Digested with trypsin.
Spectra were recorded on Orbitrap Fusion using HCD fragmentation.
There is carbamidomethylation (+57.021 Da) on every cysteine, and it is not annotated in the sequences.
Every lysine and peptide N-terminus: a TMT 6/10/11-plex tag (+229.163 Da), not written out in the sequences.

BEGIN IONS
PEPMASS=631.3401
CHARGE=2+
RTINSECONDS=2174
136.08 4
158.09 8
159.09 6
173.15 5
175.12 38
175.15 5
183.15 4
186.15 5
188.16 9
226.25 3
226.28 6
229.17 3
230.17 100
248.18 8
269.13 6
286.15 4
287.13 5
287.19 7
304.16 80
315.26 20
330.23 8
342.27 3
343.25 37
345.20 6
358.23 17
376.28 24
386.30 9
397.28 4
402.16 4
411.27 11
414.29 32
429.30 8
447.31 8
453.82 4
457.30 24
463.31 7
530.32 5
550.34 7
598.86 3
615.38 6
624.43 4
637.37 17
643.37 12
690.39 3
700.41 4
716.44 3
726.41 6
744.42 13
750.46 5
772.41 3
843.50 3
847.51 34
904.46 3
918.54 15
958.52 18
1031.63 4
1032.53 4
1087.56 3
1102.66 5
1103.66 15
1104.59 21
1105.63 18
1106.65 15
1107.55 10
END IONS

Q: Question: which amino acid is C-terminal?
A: Arginine, i.e. R.

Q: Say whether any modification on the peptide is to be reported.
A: No modifications to list.

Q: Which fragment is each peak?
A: 175.12 -> y1 +R; 304.16 -> y2 +E; 904.46 -> y7; 287.19 -> b1 +G; 358.23 -> b2 +A; 457.30 -> b3 +V; 643.37 -> b4 +W; 744.42 -> b5 +T; 843.50 -> b6 +V; 958.52 -> b7 +D; 1087.56 -> b8 +E; 158.09 -> y1-NH3; 286.15 -> y2-H2O; 287.13 -> y2-NH3; 402.16 -> y3-NH3; 726.41 -> b5-H2O; 330.23 -> a2; 429.30 -> a3; 615.38 -> a4; 159.09 -> imm. W; 230.17 -> intact tag

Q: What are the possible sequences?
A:
* GAVWTVDER, probability 99%